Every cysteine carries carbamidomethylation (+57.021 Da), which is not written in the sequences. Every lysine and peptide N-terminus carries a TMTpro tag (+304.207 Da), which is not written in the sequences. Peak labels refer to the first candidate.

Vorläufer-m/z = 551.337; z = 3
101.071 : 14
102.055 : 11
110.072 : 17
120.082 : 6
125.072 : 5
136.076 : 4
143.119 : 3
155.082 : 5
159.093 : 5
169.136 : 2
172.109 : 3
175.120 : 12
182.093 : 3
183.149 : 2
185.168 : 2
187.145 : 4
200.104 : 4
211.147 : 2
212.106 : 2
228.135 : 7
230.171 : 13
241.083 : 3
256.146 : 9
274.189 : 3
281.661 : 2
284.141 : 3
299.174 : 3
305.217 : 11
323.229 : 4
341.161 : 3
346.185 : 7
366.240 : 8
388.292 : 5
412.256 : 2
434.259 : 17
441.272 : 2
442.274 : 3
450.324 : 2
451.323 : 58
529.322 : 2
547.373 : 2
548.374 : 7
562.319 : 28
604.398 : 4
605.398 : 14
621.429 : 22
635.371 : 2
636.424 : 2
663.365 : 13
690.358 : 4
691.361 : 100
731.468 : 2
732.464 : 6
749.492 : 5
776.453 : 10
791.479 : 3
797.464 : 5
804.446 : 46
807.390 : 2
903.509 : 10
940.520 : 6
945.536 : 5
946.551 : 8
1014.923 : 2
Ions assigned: 101.07 is Q immonium; 102.06 is E immonium; 172.11 is internal QA-CO; 200.10 is internal QA; 228.14 is internal VQ; 299.17 is internal VQA; 305.22 is whole tag; 412.26 is internal LVQA; 434.26 is b1; 451.32 is y1; 562.32 is b2; 604.40 is y3-NH3; 621.43 is y3; 663.37 is a3; 691.36 is b3; 732.46 is y4-NH3; 749.49 is y4; 776.45 is a4; 804.45 is b4; 903.51 is b5
Rank 1: EQELVQAVK (very strong)
Elemental formula: C61[13C]14H128N14[15N]4O22
Monoisotopic mass: 1650.9802 Da
Measured neutral mass: 1650.989 Da
Order not shown by the fragments: A7-V8

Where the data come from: Taxon: Mus musculus. Sample details: material: medial prefrontal cortex. Peptides were generated by digestion with trypsin. The instrument was Orbitrap Fusion Lumos.